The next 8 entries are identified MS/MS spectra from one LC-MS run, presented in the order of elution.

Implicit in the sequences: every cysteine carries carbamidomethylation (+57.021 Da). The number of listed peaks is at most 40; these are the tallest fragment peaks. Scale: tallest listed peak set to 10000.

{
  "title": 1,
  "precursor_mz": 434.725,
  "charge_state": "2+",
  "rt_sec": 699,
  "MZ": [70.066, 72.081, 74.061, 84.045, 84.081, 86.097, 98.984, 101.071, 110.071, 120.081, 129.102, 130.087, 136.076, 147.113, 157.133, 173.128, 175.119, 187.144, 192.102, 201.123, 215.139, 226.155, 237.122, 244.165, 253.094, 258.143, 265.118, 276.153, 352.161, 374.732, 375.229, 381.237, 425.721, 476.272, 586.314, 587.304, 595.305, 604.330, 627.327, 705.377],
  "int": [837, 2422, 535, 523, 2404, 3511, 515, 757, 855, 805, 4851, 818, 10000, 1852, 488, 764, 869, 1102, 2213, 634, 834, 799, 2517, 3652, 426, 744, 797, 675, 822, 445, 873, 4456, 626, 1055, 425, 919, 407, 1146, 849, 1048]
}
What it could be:
- YTQTVEK, secure
What each peak is: 147.113 -> y1+; 276.153 -> y2+; 476.272 -> y4+; 604.330 -> y5+; 705.377 -> y6+; 265.118 -> b2+; 129.102 -> y1-H2O+; 130.087 -> y1-NH3+; 258.143 -> y2-H2O+; 586.314 -> y5-H2O+; 587.304 -> y5-NH3+; 237.122 -> a2+; 425.721 -> p-H2O++; 173.128 -> internal-TV-CO; 201.123 -> internal-TV; 72.081 -> immonium V; 74.061 -> immonium T; 84.045 -> immonium E-H2O; 84.081 -> immonium K-NH3; 101.071 -> immonium Q; 136.076 -> immonium Y

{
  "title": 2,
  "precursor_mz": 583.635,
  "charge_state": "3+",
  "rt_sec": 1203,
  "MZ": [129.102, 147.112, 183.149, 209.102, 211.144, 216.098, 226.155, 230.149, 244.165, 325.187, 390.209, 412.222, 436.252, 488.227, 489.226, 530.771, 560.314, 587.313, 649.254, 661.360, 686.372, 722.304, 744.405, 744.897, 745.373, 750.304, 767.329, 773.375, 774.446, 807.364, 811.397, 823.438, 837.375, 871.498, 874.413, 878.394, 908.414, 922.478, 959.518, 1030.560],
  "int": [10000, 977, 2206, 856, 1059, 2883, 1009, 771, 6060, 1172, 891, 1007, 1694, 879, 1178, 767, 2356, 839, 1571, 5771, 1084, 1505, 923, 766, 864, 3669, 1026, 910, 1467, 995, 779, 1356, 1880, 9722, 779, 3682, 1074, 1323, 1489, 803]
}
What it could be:
- RCTACTKPITGIGGTR, secure
What each peak is: 390.209 -> y4+; 560.314 -> y6+; 661.360 -> y7+; 774.446 -> y8+; 871.498 -> y9+; 436.252 -> y9++; 489.226 -> b4+; 649.254 -> b5+; 750.304 -> b6+; 878.394 -> b7+; 488.227 -> b8++; 722.304 -> a6+; 183.149 -> internal-PI-CO; 211.144 -> internal-PI; 216.098 -> internal-GGT; 226.155 -> internal-KP; 230.149 -> internal-TK

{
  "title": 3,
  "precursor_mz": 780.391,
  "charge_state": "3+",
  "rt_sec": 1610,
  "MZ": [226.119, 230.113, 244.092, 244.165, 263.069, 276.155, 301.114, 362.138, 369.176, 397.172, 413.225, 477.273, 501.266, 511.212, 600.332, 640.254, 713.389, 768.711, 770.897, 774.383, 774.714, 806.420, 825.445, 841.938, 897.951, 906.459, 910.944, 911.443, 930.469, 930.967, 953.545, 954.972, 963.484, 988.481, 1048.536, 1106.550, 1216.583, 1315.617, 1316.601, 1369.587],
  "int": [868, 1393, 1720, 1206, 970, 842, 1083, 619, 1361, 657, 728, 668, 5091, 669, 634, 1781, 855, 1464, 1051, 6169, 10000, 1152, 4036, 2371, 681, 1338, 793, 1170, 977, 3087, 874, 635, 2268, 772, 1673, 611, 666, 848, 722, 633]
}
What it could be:
- QDGLNEAADKTQDKPQVPQEK, secure
What each peak is: 276.155 -> y2+; 501.266 -> y4+; 600.332 -> y5+; 825.445 -> y7+; 413.225 -> y7++; 953.545 -> y8+; 477.273 -> y8++; 713.389 -> y12++; 770.897 -> y13++; 806.420 -> y14++; 841.938 -> y15++; 906.459 -> y16++; 963.484 -> y17++; 1048.536 -> y19++; 244.092 -> b2+; 301.114 -> b3+; 897.951 -> y16-NH3++; 954.972 -> y17-NH3++; 397.172 -> b4-NH3+; 511.212 -> b5-NH3+; 640.254 -> b6-NH3+; 1369.587 -> b13-NH3+; 910.944 -> b17-H2O++; 774.383 -> p-H2O+++; 774.714 -> p-NH3+++; 226.119 -> internal-PQ; 230.113 -> internal-TQ; 911.443 -> b17-H2O++ 13C

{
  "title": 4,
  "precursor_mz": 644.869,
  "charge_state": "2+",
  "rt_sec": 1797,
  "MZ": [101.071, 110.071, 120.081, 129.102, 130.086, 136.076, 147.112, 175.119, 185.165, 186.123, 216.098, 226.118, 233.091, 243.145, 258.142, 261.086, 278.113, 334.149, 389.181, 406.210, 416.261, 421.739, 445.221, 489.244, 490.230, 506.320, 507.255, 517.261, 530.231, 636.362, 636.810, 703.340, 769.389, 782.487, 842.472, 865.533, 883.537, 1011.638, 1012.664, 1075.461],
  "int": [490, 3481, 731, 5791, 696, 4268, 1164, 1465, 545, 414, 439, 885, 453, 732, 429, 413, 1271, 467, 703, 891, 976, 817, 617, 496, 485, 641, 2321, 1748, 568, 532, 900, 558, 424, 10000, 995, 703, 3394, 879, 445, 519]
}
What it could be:
- YNKTPAQVVLR, probable
What each peak is: 175.119 -> y1+; 782.487 -> y7+; 883.537 -> y8+; 1011.638 -> y9+; 506.320 -> y9++; 278.113 -> b2+; 406.210 -> b3+; 507.255 -> b4+; 865.533 -> y8-H2O+; 261.086 -> b2-NH3+; 389.181 -> b3-NH3+; 489.244 -> b4-H2O+; 490.230 -> b4-NH3+; 636.362 -> p-NH3++; 243.145 -> internal-NK; 101.071 -> immonium Q; 136.076 -> immonium Y

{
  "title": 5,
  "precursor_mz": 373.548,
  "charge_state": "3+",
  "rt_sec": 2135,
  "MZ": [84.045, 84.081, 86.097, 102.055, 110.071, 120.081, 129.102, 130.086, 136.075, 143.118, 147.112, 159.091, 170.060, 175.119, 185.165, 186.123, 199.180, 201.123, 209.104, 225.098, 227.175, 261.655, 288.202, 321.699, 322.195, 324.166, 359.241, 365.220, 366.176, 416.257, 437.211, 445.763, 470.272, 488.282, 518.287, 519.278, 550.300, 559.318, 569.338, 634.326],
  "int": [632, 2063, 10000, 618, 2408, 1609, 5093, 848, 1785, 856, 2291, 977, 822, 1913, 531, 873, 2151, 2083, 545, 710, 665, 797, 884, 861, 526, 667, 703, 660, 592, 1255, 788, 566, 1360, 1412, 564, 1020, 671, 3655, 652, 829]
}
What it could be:
- DLHALVSHVK, secure
What each peak is: 147.112 -> y1+; 470.272 -> y4+; 569.338 -> y5+; 445.763 -> y8++; 366.176 -> b3+; 437.211 -> b4+; 550.300 -> b5+; 129.102 -> y1-H2O+; 130.086 -> y1-NH3+; 201.123 -> a2+; 324.166 -> internal-VSH; 84.081 -> immonium K-NH3; 86.097 -> immonium L/I; 110.071 -> immonium H

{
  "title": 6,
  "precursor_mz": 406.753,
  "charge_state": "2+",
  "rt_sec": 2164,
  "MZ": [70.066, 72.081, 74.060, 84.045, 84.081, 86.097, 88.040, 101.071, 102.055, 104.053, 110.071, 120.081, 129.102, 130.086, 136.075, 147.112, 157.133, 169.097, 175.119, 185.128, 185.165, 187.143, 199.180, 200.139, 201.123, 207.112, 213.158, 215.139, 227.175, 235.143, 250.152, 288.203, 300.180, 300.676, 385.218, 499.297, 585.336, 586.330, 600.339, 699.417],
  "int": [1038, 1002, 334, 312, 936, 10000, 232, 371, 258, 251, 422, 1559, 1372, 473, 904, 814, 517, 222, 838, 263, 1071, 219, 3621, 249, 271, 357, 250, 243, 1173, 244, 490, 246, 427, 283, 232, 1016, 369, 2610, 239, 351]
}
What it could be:
- ILSPNLR, secure
What each peak is: 175.119 -> y1+; 288.203 -> y2+; 499.297 -> y4+; 250.152 -> y4++; 586.330 -> y5+; 699.417 -> y6+; 227.175 -> b2+; 385.218 -> y3-NH3+; 199.180 -> a2+; 201.123 -> internal-LS; 70.066 -> immonium P; 86.097 -> immonium L/I

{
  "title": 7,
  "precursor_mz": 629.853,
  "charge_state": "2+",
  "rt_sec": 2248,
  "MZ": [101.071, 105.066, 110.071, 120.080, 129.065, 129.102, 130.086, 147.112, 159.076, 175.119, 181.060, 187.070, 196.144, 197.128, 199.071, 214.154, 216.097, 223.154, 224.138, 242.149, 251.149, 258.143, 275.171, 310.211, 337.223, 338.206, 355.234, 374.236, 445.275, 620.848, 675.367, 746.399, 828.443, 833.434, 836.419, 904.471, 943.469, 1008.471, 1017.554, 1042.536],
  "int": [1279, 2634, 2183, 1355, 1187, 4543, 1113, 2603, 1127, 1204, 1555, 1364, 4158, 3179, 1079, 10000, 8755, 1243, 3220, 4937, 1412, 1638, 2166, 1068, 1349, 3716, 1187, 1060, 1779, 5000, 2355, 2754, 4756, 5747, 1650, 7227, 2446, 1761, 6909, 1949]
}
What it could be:
- QIIASATEAVQK, secure
What each peak is: 147.112 -> y1+; 275.171 -> y2+; 374.236 -> y3+; 445.275 -> y4+; 675.367 -> y6+; 746.399 -> y7+; 833.434 -> y8+; 904.471 -> y9+; 1017.554 -> y10+; 242.149 -> b2+; 355.234 -> b3+; 129.102 -> y1-H2O+; 130.086 -> y1-NH3+; 258.143 -> y2-NH3+; 224.138 -> b2-H2O+; 337.223 -> b3-H2O+; 338.206 -> b3-NH3+; 101.071 -> a1+; 214.154 -> a2+; 620.848 -> p-H2O++; 159.076 -> internal-AS

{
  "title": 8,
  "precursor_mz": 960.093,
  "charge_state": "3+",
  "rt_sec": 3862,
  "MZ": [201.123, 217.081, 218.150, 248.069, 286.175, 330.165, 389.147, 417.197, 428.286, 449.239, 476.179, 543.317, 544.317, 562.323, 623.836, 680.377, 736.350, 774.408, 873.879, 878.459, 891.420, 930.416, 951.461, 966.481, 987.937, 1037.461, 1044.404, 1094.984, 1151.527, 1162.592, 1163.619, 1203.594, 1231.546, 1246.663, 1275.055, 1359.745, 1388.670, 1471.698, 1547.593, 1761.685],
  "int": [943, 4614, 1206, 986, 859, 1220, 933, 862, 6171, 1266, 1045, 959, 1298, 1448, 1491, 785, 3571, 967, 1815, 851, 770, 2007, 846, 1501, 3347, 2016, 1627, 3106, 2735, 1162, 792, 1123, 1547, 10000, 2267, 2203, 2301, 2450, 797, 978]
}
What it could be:
- SEISCLDVDICDPNASCRQDDPIAK, secure
What each peak is: 218.150 -> y2+; 428.286 -> y4+; 543.317 -> y5+; 1471.698 -> y13+; 736.350 -> y13++; 873.879 -> y15++; 930.416 -> y16++; 987.937 -> y17++; 1037.461 -> y18++; 1094.984 -> y19++; 1151.527 -> y20++; 1231.546 -> y21++; 1275.055 -> y22++; 217.081 -> b2+; 330.165 -> b3+; 417.197 -> b4+; 201.123 -> y2-NH3+; 248.069 -> internal-SC; 389.147 -> internal-CLD; 476.179 -> internal-SCLD

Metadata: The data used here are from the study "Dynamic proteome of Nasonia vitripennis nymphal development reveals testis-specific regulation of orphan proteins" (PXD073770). The sample derives from Nasonia vitripennis. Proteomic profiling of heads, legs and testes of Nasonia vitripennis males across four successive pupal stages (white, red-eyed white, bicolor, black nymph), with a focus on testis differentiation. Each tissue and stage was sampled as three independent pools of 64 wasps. Peptides were produced with trypsin as the protease. Data acquired on Q Exactive HF.